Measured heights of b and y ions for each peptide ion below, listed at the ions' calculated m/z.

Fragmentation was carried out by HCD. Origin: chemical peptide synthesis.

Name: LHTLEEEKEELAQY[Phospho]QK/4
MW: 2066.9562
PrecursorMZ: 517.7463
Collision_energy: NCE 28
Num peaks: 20
147.113 60 y1
251.150 160 b2
275.171 40 y2
323.633 40 y4 2+
352.198 50 b3
359.152 40 y5 2+
465.282 30 b4
517.595 50 b13 3+
518.201 999 y3
555.277 30 b9 2+
594.325 70 b5
606.612 10 y14 3+
619.799 320 b10 2+
646.260 220 y4
676.341 200 b11 2+
711.859 40 b12 2+
717.297 120 y5
723.367 40 b6
852.410 80 b7
1238.590 30 b10

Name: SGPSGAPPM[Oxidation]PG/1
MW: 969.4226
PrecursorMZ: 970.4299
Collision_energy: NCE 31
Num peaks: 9
173.092 10 y2
320.127 30 y3
417.180 30 y4
457.204 30 b6
514.233 999 y5
554.257 40 b7
585.270 20 y6
798.345 60 b9
826.376 20 y9

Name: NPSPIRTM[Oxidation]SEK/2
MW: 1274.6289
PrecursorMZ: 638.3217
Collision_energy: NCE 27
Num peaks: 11
147.113 304 y1
212.103 782 b2
276.155 87 y2
299.135 261 b3
489.258 130 y8 2+
532.774 608 y9 2+
565.269 174 b10 2+
581.300 999 y10 2+
977.508 912 y8
1064.541 304 y9
1129.531 174 b10

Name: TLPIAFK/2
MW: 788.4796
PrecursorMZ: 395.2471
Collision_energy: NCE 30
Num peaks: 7
147.113 110 y1
215.139 270 b2
288.181 769 y5 2+
294.181 230 y2
365.218 460 y3
478.302 140 y4
575.355 999 y5

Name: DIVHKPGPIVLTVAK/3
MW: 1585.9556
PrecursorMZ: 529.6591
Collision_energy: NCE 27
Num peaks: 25
147.113 214 y1
218.150 178 y2
229.118 928 b2
317.218 36 y3
328.187 125 b3
418.266 89 y4
420.781 125 y8 2+
479.279 125 b9 2+
497.818 89 y10 2+
528.814 125 b10 2+
531.350 161 y5
561.866 500 y11 2+
585.356 71 b11 2+
593.341 54 b5
630.395 999 y12 2+
635.880 107 b12 2+
679.930 821 y13 2+
685.414 54 b13 2+
720.932 54 b14 2+
743.503 36 y7
747.415 36 b7
840.555 18 y8
897.577 18 y9
994.630 535 y10
1122.724 54 y11